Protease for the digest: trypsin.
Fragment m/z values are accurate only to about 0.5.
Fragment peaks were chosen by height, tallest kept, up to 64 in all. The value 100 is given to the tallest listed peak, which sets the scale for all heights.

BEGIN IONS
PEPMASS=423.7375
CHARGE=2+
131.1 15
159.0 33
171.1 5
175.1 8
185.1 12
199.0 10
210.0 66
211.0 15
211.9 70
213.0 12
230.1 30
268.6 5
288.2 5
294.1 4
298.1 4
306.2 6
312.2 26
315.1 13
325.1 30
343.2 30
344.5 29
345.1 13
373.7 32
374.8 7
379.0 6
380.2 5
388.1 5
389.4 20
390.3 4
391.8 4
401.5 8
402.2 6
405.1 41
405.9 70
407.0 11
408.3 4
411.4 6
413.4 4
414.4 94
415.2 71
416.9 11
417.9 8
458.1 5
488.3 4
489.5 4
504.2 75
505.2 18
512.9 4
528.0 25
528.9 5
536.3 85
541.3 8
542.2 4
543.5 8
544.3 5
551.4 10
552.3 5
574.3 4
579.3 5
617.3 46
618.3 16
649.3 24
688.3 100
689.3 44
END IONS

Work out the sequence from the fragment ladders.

Given a precursor m/z of 423.7375 and a charge of 2+, the neutral mass equals 845.460 Da.

y ladder (C-terminus first), start = water + proton (19.018):
y1 175.1: +156.1 = R
y2 288.2: +113.1 = L/I
y4 504.2: +216.0 = a gap that could be D + T, or E + S
y5 617.3: +113.1 = L/I
y6 688.3: +71.0 = A
From the last y ion to the intact peptide (MH+): 158.2 = a gap that could be A + S, or G + T

b-ion series, N-terminus onward, starting at 1.007 (a proton):
b2 159.0: +158.0 = a gap that could be A + S, or G + T
b3 230.1: +71.1 = A
b4 343.2: +113.1 = L/I
b5 458.1: +114.9 = D
Delta mass, final b ion to full peptide (MH+ minus water): 370.4 = a stretch that the mass alone does not identify

b 458.1 plus y 288.2 differs from the neutral mass plus two protons by 101.2 = T

Result: (158.0 Da)ALDTLR, incomplete where a mass is shown. I and L are not distinguished.

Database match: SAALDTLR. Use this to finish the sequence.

SA accounts for the 158.0 gap (calc. 158.069).
The peptide's calculated mass is 845.461 Da.

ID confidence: confident
Explained peaks:
y1 175.1
y2 288.2
y4 504.2
y5 617.3
y6 688.3
y6++ 345.1
b2 159.0
b3 230.1
b4 343.2
b5 458.1
b4-H2O 325.1
b6-H2O 541.3
a2 131.1
a4 315.1
precursor-H2O++ 414.4
y4 isotope 505.2
y5 isotope 618.3
y6 isotope 689.3